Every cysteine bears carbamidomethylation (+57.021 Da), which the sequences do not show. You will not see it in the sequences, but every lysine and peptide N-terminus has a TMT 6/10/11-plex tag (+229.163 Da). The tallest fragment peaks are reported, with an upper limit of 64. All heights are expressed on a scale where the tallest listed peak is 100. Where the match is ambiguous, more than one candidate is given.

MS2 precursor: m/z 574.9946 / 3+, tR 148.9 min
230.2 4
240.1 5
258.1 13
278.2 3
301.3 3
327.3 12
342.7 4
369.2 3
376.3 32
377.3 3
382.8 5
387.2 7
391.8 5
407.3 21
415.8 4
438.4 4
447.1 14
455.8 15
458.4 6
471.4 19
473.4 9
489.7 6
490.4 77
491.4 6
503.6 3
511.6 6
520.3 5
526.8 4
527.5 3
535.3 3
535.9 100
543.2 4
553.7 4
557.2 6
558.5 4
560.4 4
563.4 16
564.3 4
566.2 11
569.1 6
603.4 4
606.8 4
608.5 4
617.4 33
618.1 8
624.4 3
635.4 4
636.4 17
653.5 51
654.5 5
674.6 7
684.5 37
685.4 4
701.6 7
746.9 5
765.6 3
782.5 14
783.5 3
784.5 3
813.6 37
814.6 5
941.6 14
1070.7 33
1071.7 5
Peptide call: LDLLEQEYNK
Reliability: 0.99
PTMs: only the fixed ones
Chemical formula: C72[13C]8H129N15[15N]2O24
Calculated mass: 1721.9605 Da
Share of listed intensity explained: 77%
Bond coverage: 7 of 9
Protein match: Centrosomal protein of 57 kDa (CEP57, Q86XR8)
Organism: Homo sapiens
Measured neutral mass: 1721.962 Da
Residues the ladder does not order: L1-D2
What each peak is: 376.3: y1 +K | 490.4: y2 +N | 653.5: y3 +Y | 327.3: y3²⁺ | 782.5: y4 +E | 391.8: y4²⁺ | 455.8: y5²⁺ +Q | 520.3: y6²⁺ +E | 458.4: b2 +LD | 684.5: b4 +LL | 813.6: b5 +E | 407.3: b5²⁺ | 941.6: b6 +Q | 471.4: b6²⁺ | 1070.7: b7 +E | 535.9: b7²⁺ | 617.4: b8²⁺ +Y | 674.6: b9²⁺ +N | 473.4: y2-NH3 | 635.4: y3-H2O | 636.4: y3-NH3 | 447.1: y5-H2O²⁺ | 377.3: y1 M+1 | 491.4: y2 M+1 | 654.5: y3 M+1 | 685.4: b4 M+1 | 783.5: y4 M+1 | 814.6: b5 M+1 | 1071.7: b7 M+1

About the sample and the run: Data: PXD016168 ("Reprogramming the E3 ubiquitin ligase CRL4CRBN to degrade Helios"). The sample under study is from Homo sapiens. Conditions of this sample: run type: fraction series; strain: Jurkat; material: cells; health: T-cell acute lymphoblastic leukemia cell line; time: 4 hours; tmt channels: vehicle (DMSO) x3, ALV1 1 µM, ALV2 1 µM; fraction: 20. The digesting enzyme was trypsin. Acquired on Orbitrap Fusion Lumos with CID. Fragment m/z values are accurate only to about 0.5.